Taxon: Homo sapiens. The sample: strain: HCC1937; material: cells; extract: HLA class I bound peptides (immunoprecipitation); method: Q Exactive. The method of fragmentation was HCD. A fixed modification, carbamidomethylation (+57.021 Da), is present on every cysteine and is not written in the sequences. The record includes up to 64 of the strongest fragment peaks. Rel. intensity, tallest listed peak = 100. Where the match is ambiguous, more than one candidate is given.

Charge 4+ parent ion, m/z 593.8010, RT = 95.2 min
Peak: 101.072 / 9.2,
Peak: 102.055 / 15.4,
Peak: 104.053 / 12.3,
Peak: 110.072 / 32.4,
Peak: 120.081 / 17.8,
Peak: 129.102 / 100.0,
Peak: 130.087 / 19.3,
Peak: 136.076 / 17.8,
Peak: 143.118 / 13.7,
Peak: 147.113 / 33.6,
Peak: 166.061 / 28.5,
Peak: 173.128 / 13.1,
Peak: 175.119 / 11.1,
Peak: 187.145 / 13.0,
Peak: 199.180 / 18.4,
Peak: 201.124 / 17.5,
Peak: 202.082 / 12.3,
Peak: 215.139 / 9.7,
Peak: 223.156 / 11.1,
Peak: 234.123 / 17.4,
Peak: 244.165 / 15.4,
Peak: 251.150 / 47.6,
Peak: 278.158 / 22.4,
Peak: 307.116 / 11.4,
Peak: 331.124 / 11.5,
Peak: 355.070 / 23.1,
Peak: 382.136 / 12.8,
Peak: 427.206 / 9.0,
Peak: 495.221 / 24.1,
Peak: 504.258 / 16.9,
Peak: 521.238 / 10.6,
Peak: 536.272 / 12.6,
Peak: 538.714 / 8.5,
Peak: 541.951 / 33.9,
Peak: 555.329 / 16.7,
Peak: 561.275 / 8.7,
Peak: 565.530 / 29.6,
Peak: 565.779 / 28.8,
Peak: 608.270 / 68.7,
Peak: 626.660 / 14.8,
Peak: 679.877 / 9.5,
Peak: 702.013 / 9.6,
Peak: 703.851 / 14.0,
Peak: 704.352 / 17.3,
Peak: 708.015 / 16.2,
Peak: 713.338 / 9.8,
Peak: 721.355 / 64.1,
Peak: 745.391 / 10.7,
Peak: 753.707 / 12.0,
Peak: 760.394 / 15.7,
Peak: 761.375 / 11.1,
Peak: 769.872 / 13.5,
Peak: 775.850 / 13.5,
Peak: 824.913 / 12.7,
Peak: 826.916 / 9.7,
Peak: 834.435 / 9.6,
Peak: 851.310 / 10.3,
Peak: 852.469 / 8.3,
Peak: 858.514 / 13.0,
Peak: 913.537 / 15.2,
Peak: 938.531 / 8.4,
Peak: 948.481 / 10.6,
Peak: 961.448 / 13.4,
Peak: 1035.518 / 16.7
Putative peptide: IHEDTKEINEKSNILSNEMK, probability 99%
Formula: C99H166N28O37S | Precursor mass error: +2.5 ppm | Intensity explained: 61% | Taxon: Homo sapiens | Observed mass: 2371.175 Da | Order not shown by the fragments: E3-D4, T5-K6, N9-K11, N17-M19
Ions assigned: 129.10 = y1-H2O, 608.27 = y5, 721.36 = y6, 251.15 = b2, 147.11 = y1, 110.07 = immonium H, 565.53 = y19++++, 565.78 = y19++++ iso1, 495.22 = b4, 130.09 = y1-NH3, 201.12 = int. LS, 704.35 = y12++ iso1, 1035.52 = y9, 708.02 = y18+++, 760.39 = y13++, 102.06 = immonium E, 626.66 = y16+++, 703.85 = y12++, 769.87 = b13++, 173.13 = int. LS-CO, 382.14 = int. HED, 824.91 = y14++, 104.05 = immonium M, 202.08 = int. SN, 753.71 = y19+++, 331.12 = int. SNE, 223.16 = a2, 521.24 = y4, 948.48 = y8, 834.44 = y7, 427.21 = b7++